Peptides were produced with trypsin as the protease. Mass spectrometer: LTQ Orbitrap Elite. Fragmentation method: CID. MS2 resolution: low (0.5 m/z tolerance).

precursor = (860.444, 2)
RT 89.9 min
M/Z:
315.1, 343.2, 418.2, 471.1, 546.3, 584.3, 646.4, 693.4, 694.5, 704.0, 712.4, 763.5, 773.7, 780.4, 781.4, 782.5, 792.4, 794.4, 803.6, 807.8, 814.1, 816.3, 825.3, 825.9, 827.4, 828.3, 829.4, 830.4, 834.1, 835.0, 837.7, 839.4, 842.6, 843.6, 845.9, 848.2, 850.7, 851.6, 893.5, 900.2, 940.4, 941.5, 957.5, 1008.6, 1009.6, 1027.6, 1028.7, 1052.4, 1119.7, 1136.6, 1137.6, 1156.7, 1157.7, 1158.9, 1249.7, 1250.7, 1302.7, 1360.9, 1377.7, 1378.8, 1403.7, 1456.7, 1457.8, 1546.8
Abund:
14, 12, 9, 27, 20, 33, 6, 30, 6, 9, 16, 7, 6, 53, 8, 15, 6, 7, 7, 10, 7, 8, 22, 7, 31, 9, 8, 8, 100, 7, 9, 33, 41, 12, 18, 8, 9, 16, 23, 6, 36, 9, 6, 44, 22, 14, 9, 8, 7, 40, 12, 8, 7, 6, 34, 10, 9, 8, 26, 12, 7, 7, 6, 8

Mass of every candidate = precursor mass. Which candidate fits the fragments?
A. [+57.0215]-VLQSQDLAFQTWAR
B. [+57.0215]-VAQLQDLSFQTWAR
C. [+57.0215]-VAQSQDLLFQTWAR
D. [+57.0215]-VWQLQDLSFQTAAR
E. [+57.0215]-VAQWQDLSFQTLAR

Select D ([+57.0215]-VWQLQDLSFQTAAR).

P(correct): 0.85
Identified fragments: 780.4 -> y7 | 1008.6 -> y9 | 1136.6 -> y10 | 940.4 -> b7 | 1249.7 -> y11 | 584.3 -> b4 | 827.4 -> b6 | 693.4 -> y6 | 471.1 -> b3 | 1377.7 -> y12 | 893.5 -> y8 | 1009.6 -> y9 13C | 546.3 -> y5 | 851.6 -> precursor-H2O(2+) | 712.4 -> b5 | 782.5 -> y13(2+) | 1027.6 -> b8 | 315.1 -> a2 | 1137.6 -> y10 13C | 1378.8 -> y12 13C | 343.2 -> b2 | 1250.7 -> y11 13C | 828.3 -> b6 13C | 1028.7 -> b8 13C | 418.2 -> y4 | 941.5 -> b7 13C | 1302.7 -> b10 | 781.4 -> y7 13C | 1546.8 -> y13-NH3 | 1456.7 -> b12-H2O | 1119.7 -> y10-NH3 | 763.5 -> y7-NH3 | 1403.7 -> b11